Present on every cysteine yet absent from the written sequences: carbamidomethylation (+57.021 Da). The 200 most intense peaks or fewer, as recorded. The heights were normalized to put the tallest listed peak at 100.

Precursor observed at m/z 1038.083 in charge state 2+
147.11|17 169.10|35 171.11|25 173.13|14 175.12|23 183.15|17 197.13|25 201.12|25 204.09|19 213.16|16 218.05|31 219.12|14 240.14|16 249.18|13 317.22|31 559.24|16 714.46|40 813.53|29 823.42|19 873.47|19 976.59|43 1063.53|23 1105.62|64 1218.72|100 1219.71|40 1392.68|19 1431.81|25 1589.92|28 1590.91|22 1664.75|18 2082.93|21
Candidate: GVLSESANVLEYVANVLGIK (fairly confident)
Theoretical neutral mass: 2074.1310 Da; Explained intensity: 54%; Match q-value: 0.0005; Protein: Fatty acid synthase 1 (FAS1, A0A7H1RHJ7); Position in protein: 1983-2002; Precursor neutral mass: 2074.151 Da
Ions assigned: y1 147.11, int(VA) 171.11, int(LS-CO) 173.13, int(LS) 201.12, int(VL) 213.16, y3 317.22, y7 714.46, y8 813.53, y9 976.59, y10 1105.62, y11 1218.72, y13 1431.81, y15 1589.92

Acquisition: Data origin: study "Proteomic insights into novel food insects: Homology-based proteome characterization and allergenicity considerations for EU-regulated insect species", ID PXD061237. The digesting enzyme was trypsin. MS instrument: Q Exactive HF.